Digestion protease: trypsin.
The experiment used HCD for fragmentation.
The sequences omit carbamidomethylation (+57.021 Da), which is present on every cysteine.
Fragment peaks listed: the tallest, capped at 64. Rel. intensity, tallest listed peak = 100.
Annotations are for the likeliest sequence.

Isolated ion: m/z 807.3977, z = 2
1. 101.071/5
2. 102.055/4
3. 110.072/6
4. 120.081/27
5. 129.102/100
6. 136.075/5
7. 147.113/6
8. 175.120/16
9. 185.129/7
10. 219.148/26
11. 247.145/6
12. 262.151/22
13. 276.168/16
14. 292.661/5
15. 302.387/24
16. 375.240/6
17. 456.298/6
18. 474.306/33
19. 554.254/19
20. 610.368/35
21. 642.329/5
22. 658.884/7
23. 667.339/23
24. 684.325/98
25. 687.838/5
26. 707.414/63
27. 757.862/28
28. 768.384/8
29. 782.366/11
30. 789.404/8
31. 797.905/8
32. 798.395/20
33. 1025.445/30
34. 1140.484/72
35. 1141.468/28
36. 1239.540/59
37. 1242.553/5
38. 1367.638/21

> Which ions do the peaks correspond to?
* 175.120 = y1 +R
* 262.151 = y2 +S
* 554.254 = y4 +YE
* 667.339 = y5 +I
* 782.366 = y6 +D
* 1025.445 = y8 +NE
* 1140.484 = y9 +D
* 1239.540 = y10 +V
* 1367.638 = y11 +K
* 684.325 = y11++
* 757.862 = y12++ +F
* 247.145 = b2 +VF
* 375.240 = b3 +K
* 474.306 = b4 +V
* 456.298 = b4-H2O
* 219.148 = a2
* 798.395 = parent-H2O++
* 276.168 = internal-FK
* 102.055 = immonium E
* 120.081 = immonium F
* 136.075 = immonium Y

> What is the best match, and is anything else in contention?
VFKVDNEDIYESR
Probability: 0.99

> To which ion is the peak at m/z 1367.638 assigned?
The identity of the m/z 1367.638 peak is y11: the last 11 residues (KVDNEDIYESR), charge 1+.

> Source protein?
Tyrosine-protein kinase FRK (FRK, P42685), residues 378 to 390.

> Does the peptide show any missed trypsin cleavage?
Missed cleavage count: 1; located after K3.